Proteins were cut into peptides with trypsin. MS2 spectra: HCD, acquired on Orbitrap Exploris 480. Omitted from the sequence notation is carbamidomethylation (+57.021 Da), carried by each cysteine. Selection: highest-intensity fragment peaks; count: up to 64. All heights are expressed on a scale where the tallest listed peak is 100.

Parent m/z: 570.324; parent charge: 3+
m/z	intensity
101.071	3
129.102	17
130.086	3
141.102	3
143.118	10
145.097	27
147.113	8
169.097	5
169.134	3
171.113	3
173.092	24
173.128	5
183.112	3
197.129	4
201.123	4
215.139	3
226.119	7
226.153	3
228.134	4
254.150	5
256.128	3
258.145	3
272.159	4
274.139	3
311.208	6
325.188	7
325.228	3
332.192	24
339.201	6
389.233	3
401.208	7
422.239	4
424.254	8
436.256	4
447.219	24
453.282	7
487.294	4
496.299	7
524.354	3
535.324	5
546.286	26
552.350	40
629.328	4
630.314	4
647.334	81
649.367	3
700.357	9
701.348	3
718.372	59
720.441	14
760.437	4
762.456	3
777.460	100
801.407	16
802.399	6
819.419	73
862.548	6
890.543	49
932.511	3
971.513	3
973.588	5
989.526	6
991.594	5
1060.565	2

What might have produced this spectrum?
KPVQVPAGITATVDGQK 99%

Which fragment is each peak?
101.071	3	immonium Q
129.102	17	y1-H2O
130.086	3	y1-NH3
141.102	3	internal PA-CO
143.118	10	internal GI-CO
145.097	27	internal TA-CO
147.113	8	y1
169.097	5	internal PA
169.134	3	internal PV-CO
171.113	3	internal GI
173.092	24	internal TA
173.128	5	internal TV-CO
183.112	3	internal TV-H2O
197.129	4	internal PV
201.123	4	internal TV
215.139	3	internal IT
226.119	7	internal PAG
226.153	3	b2
228.134	4	internal VQ
254.150	5	internal GIT-H2O
256.128	3	internal TAT-H2O
258.145	3	y2-NH3
272.159	4	internal GIT
274.139	3	internal TAT
311.208	6	?
325.188	7	internal PVQ
325.228	3	?
332.192	24	y3
339.201	6	internal PAGI
389.233	3	b8++
401.208	7	y8-H2O++
422.239	4	?
424.254	8	internal PVQV
436.256	4	b4-NH3
447.219	24	y4
453.282	7	b4
487.294	4	b10-H2O++
496.299	7	b10++
524.354	3	a5
535.324	5	b5-NH3
546.286	26	y5
552.350	40	b5
629.328	4	y6-H2O
630.314	4	y6-NH3
647.334	81	y6
649.367	3	?
700.357	9	y7-H2O
701.348	3	y7-NH3
718.372	59	y7
720.441	14	b7
760.437	4	b8-NH3
762.456	3	?
777.460	100	b8
801.407	16	y8-H2O
802.399	6	y8-NH3
819.419	73	y8
862.548	6	a9
890.543	49	b9
932.511	3	y9
971.513	3	y10-H2O
973.588	5	b10-H2O
989.526	6	y10
991.594	5	b10
1060.565	2	y11

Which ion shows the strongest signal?
m/z 777.460 represents b8, namely the first 8 residues (KPVQVPAG), charge 1+.

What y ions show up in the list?
y1, y3, y4, y5, y6, y7, y8, y9, y10 and y11.

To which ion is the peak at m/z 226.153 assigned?
The peak at m/z 226.153 is the ion b2, which here means the first 2 residues (KP), charge 1+.